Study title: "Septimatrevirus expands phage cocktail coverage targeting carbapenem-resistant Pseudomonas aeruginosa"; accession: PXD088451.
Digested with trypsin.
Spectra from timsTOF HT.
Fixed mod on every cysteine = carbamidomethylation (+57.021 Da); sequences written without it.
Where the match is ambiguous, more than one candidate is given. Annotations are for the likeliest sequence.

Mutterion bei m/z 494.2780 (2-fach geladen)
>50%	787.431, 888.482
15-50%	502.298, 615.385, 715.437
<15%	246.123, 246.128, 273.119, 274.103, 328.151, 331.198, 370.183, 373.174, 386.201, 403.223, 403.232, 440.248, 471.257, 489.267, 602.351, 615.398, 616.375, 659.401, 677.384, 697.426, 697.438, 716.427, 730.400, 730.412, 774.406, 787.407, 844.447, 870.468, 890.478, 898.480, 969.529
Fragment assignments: y3 at 403.232 | y4 at 502.298 | y5 at 615.385 | y6 at 730.412 | y7 at 787.431 | y8 at 888.482 | b4 at 373.174 | y2-17 at 273.119 | y3-17 at 386.201 | y8-18 at 870.468 | int TGD at 274.103
Ranking:
1. VTGDLVLDR: 99%
Modifications: none; Calculated monoisotopic mass: 986.5397 Da; Error: +1.8 ppm; Matched intensity: 67%; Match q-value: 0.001; Observed mass: 986.541 Da; Order not fixed by the main ion series: L7-R9